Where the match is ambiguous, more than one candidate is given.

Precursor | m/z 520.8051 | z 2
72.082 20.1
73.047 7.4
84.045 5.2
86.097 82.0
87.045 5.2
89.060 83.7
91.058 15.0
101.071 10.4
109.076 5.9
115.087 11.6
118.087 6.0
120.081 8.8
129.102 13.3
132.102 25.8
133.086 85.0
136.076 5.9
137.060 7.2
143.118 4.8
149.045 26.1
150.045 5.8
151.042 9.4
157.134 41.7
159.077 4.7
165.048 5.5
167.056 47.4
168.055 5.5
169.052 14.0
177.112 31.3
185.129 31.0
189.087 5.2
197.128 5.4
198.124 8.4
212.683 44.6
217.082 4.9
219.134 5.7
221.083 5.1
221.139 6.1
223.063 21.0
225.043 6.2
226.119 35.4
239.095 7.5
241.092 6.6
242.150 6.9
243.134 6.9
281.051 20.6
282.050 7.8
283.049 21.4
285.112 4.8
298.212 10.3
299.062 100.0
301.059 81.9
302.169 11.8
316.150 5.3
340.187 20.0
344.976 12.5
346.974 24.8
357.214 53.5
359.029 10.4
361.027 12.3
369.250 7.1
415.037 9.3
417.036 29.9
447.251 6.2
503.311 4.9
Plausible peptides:
* ALLASEVPQL | secure
Molecular formula: C47H81N11O15; Calculated monoisotopic mass: 1039.5914 Da; Precursor mass error: +4.1 ppm; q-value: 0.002; Protein match: Integrator complex assembly factor BRAT1 (BRAT1, Q6PJG6); Stretches of unproven order: A1-L2, S5-V7, P8-Q9
Fragment ions: {"Imm-V": 72.082, "Imm-E-18": 84.045, "Imm-L/I": 86.097, "Imm-Q": 101.071, "y1": 132.102, "a2": 157.134, "b2": 185.129, "y2-18": 242.150, "y2-17": 243.134, "b3": 298.212, "int(SEV)": 316.150, "y3-17": 340.187, "y3": 357.214, "b4": 369.250}

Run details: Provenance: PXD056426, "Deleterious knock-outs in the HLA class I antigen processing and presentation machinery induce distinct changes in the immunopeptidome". Biological source: Homo sapiens. No digest: the peptides were measured without adding a protease. MS/MS on Q Exactive HF, fragmentation by HCD.